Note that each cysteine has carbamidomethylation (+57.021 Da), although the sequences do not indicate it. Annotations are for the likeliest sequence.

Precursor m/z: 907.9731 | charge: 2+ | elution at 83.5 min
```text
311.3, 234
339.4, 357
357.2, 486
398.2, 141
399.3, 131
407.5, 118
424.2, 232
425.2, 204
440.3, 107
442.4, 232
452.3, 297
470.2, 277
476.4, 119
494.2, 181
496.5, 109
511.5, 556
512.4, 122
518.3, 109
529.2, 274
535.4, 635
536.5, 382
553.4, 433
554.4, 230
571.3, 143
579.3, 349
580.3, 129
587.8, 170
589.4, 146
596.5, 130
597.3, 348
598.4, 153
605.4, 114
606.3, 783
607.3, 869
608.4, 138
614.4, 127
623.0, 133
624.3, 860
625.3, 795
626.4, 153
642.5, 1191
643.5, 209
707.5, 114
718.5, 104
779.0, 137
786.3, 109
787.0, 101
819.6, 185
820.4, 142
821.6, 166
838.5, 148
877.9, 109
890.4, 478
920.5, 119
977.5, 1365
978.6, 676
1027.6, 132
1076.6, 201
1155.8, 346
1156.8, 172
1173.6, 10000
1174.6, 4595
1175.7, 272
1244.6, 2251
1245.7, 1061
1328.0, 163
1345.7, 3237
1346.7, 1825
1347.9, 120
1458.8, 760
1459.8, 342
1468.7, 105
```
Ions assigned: y9 at 977.5 | y10 at 1076.6 | y11 at 1173.6 | y12 at 1244.6 | y13 at 1345.7 | y14 at 1458.8 | b3 at 357.2 | b4 at 470.2 | b6 at 642.5 | b4-H2O at 452.3 | b5-H2O at 553.4 | b6-H2O at 624.3 | a4 at 442.4 | b6 iso1 at 643.5 | y11 iso1 at 1174.6 | y12 iso1 at 1245.7 | y13 iso1 at 1346.7 | y14 iso1 at 1459.8
Candidate sequences: {"ENLITAPVGTTLEEAEK": "99%"}
Formula: C78H131N19O30 | Theoretical neutral mass: 1813.9309 Da | Matched intensity: 70% | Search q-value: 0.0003 | Protein match: Inosine-5'-monophosphate dehydrogenase (guaB, A0A7V9ZA86) | Residues: 160-176 | Species: Thermaerobacillus caldiproteolyticus | Measured neutral mass: 1813.932 Da | Stretches of unproven order: E1-L3, G9-K17

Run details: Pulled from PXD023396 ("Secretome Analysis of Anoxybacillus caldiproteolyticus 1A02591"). In terms of species, the sample is from Thermaerobacillus caldiproteolyticus. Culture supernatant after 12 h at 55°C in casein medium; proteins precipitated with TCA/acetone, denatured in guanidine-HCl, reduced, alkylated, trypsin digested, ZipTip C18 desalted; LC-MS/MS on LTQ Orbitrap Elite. Sample details: strain: 1A02591; material: culture supernatant (secretome); medium: casein medium (0.3% casein, 0.2% yeast extract, artificial seawater, pH 7.5); time: 12 h growth at 55°C; extract: TCA/acetone precipitated proteins, trypsin digest; genome: JAEILW000000000. The protease used was trypsin. For these measurements the instrument was LTQ Orbitrap Elite and fragmentation was done by CID. Fragments were measured at unit resolution, so match them within 0.5 m/z.